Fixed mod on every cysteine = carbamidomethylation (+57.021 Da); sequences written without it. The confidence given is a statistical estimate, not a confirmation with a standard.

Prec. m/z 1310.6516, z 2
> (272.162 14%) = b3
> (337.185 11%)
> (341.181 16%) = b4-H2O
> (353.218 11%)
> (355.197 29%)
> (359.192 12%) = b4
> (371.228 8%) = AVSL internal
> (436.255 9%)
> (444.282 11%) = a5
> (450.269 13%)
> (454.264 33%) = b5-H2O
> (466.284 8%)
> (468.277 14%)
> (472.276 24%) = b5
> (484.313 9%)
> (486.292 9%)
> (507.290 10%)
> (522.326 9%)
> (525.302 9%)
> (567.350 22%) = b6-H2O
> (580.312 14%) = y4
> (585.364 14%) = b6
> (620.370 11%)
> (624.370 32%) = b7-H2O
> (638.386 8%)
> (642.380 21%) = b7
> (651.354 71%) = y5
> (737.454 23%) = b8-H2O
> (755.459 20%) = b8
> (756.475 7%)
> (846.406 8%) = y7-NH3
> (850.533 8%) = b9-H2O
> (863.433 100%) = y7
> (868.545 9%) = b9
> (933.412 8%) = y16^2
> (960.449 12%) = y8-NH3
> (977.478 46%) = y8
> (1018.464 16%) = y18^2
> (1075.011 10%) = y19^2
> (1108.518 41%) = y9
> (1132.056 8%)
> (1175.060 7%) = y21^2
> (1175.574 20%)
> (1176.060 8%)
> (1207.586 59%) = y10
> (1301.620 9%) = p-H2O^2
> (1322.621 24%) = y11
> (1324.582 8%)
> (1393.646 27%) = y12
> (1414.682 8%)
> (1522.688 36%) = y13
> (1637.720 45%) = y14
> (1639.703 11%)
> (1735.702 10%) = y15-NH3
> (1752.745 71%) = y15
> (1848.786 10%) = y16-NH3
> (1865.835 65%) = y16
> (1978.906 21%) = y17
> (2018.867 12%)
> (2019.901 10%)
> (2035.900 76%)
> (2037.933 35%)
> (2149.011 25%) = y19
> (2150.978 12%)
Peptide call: TAVSLLGLLDDEADVMNPDANYRK, 0.99
Modifications: none; Bonds covered: 17 of 23; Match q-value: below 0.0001; Protein: Citrate synthase (BATR1942_12355, A0ABM5LZZ4); Residues: 96-119; Observed mass: 2619.289 Da

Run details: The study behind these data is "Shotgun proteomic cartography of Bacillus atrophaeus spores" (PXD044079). The sample originates from Bacillus atrophaeus ATCC 9372. Sample conditions: strain: ATCC 9372; material: spores; extract: SDS-PAGE single band, trypsin digest. The digesting enzyme was trypsin. The instrument in this experiment was Q Exactive HF.